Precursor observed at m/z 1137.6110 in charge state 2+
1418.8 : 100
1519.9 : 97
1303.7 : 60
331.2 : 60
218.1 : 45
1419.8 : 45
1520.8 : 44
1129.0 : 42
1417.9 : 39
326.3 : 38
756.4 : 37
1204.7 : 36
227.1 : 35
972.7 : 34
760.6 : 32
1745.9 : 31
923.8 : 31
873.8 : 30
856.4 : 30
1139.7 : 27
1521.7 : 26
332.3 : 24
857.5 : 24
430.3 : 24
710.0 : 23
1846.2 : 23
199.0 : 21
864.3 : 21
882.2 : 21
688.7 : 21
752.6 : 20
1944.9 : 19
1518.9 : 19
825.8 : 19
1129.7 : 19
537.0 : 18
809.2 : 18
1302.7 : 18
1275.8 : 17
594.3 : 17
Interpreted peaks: nothing assigned
Assignment: not identified
Observed mass: 2273.207 Da

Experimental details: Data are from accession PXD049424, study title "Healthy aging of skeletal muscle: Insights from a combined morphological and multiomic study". The sample is from Homo sapiens. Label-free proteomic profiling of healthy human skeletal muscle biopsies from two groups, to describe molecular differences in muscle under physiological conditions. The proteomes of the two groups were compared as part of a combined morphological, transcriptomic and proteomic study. Recorded for this sample: material: skeletal muscle biopsy; clinical group: healthy (no neuromuscular disorder); extract: whole tissue protein lysate, tryptic digest. Enzyme: trypsin. Note that the data were acquired on Orbitrap Fusion Lumos with HCD fragmentation. Fragment tolerance: 0.5 m/z.